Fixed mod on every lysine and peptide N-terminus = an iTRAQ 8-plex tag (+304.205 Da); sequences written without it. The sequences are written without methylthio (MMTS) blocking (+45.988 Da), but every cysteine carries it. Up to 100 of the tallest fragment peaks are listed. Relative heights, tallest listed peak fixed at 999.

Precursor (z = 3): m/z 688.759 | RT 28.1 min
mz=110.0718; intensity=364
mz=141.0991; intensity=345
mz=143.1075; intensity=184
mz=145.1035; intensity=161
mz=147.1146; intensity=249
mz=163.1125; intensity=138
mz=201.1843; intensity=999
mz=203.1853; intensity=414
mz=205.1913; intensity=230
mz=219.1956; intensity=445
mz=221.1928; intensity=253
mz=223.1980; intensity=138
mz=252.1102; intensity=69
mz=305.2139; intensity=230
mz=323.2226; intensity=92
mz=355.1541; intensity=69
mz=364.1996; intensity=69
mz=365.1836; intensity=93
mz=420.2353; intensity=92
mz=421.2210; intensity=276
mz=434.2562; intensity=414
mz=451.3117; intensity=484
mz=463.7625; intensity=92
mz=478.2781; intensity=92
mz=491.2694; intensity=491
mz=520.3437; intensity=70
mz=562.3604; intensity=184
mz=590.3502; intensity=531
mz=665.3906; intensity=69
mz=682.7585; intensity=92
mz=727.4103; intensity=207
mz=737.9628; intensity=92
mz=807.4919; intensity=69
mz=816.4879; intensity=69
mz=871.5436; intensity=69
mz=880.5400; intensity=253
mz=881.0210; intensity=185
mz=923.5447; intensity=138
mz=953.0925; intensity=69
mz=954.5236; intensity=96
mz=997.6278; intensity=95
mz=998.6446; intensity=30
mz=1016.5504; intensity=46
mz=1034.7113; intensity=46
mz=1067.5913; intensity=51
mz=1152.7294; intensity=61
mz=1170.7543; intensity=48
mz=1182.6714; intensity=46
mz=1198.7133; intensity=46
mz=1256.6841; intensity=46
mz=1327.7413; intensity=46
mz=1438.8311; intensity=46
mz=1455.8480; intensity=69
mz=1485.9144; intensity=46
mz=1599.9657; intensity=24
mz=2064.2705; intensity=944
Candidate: EGVHGGLINKK - very strong, 99%
Modifications: only the fixed ones | Chemical formula: C71[13C]21H158N25[15N]3O24 | Monoisotopic mass: 2063.2619 Da | Matched intensity: 33% | Protein match: Profilin-1 (PFN1, P07737) | Residues: 117-127 | Residues whose order the peaks leave open: N9-K10
Peak assignments:
- immonium H, 110.0718
- b4++, 364.1996
- b6++, 421.2210
- b1, 434.2562
- y1, 451.3117
- b2, 491.2694
- a3, 562.3604
- b3, 590.3502
- prec-H2O+++, 682.7585
- b4, 727.4103
- y8++, 737.9628
- b10++, 807.4919
- b7, 954.5236
- b8, 1067.5913

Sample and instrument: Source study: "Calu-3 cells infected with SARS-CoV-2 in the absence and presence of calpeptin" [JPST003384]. The sample was obtained from Homo sapiens. Recorded for this sample: strain: Calu-3; material: cells. Cleavage enzyme: trypsin. Acquisition instrument: TripleTOF 5600.